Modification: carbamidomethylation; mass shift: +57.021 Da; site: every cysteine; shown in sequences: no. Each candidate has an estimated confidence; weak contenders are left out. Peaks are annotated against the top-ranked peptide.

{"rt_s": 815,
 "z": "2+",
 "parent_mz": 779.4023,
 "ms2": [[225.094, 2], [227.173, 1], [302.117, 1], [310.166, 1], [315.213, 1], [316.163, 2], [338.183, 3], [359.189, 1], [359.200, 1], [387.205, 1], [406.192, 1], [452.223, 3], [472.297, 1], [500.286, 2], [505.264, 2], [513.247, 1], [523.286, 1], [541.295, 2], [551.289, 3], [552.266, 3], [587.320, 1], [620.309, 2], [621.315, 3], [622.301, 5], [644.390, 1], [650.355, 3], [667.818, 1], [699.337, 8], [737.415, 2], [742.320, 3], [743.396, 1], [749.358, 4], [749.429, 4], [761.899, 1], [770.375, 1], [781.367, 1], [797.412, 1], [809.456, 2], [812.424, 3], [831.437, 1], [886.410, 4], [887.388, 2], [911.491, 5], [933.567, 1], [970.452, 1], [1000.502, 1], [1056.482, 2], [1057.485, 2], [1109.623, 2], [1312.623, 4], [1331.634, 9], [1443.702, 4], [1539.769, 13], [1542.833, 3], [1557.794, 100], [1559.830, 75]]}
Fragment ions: 359.200 -> y3+ +PSR; 620.309 -> y5+ +NF; 749.358 -> y6+ +E; 886.410 -> y7+ +H; 1331.634 -> y12+; 227.173 -> b2+ +IL; 809.456 -> b8+; 541.295 -> b6-H2O+; 1557.794 -> prec+
Proposed sequence: ILSASSIHENFPSR
Match probability: 90%
Other candidates: -
Share of listed intensity explained: 40%
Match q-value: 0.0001
Taxon: Saccharomyces cerevisiae
Neutral mass: 1556.790 Da
Order not fixed by the main ion series: S3-I7, N10-F11, P12-R14

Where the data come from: Sample: Saccharomyces cerevisiae. The digest was prepared with trypsin. Which instrument? timsTOF Pro.